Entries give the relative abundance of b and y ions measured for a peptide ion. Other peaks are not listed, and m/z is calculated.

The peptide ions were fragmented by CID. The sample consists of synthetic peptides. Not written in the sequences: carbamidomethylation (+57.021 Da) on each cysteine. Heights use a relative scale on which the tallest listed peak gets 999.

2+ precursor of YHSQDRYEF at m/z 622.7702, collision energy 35
mz[301.130]=789 <b2>
mz[388.162]=60 <b3>
mz[458.192]=20 <y3>
mz[475.709]=50 <b7 2+>
mz[516.220]=20 <b4>
mz[540.231]=709 <b8 2+>
mz[541.239]=420 <y8 2+>
mz[614.293]=480 <y4>
mz[631.247]=30 <b5>
mz[729.320]=80 <y5>
mz[787.348]=40 <b6>
mz[857.379]=230 <y6>
mz[944.411]=999 <y7>
mz[950.411]=40 <b7>
mz[1079.454]=20 <b8>

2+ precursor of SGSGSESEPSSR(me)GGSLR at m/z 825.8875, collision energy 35
mz[288.203]=20 <y2>
mz[375.235]=20 <y3>
mz[376.146]=30 <b5>
mz[432.257]=60 <y4>
mz[465.759]=999 <y9 2+>
mz[489.278]=380 <y5>
mz[505.189]=40 <b6>
mz[530.281]=50 <y10 2+>
mz[573.797]=689 <y11 2+>
mz[592.221]=30 <b7>
mz[638.318]=60 <y12 2+>
mz[638.774]=20 <b14 2+>
mz[659.395]=30 <y6>
mz[682.290]=40 <b15 2+>
mz[710.345]=70 <y14 2+>
mz[721.263]=90 <b8>
mz[738.832]=30 <b16 2+>
mz[746.427]=50 <y7>
mz[753.861]=110 <y15 2+>
mz[782.372]=70 <y16 2+>
mz[930.512]=330 <y9>
mz[1146.586]=30 <y11>
mz[1162.497]=130 <b12>
mz[1219.519]=20 <b13>
mz[1276.540]=30 <b14>
mz[1363.572]=30 <b15>
mz[1476.656]=170 <b16>